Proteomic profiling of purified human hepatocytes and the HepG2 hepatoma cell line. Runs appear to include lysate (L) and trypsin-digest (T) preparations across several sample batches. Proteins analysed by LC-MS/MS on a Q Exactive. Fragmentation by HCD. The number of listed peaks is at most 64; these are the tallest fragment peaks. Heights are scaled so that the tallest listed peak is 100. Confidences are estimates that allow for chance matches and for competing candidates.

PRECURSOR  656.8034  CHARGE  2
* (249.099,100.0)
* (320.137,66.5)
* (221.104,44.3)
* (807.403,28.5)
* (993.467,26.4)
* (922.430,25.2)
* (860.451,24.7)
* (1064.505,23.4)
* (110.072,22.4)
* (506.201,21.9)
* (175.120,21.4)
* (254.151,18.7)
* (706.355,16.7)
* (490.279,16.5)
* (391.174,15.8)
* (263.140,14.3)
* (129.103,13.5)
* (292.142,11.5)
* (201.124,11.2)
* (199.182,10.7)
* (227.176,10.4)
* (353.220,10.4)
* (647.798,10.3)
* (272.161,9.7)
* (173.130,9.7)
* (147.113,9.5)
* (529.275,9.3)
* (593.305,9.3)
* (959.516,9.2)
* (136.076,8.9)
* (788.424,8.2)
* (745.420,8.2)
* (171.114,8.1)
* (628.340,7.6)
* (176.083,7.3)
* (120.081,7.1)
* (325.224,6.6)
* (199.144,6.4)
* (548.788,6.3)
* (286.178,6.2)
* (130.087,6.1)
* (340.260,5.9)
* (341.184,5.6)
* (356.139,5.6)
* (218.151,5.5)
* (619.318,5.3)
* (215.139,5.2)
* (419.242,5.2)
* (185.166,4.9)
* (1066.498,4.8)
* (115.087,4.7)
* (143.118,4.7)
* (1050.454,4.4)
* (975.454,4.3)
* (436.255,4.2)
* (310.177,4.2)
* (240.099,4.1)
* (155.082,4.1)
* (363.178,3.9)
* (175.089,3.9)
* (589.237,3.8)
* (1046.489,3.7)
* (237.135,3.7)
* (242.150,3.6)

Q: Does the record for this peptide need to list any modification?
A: Yes. On the peptide: cyclisation to pyroglutamate on the N-terminus.

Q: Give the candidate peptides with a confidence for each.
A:
1. [Gln->pyro-Glu]-QHAADTSEARPF (prob. 0.99)

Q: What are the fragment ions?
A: 110.07: H immonium; 120.08: F immonium; 221.10: a2; 249.10: b2; 263.14: y2; 292.14: a3; 320.14: b3; 363.18: a4; 391.17: b4; 419.24: y3; 490.28: y4; 506.20: b5; 589.24: b6-H2O; 619.32: y5; 647.80: precursor-H2O^2; 706.36: y6; 807.40: y7; 922.43: y8; 975.45: y9-H2O; 993.47: y9; 1046.49: y10-H2O; 1050.45: b10; 1064.51: y10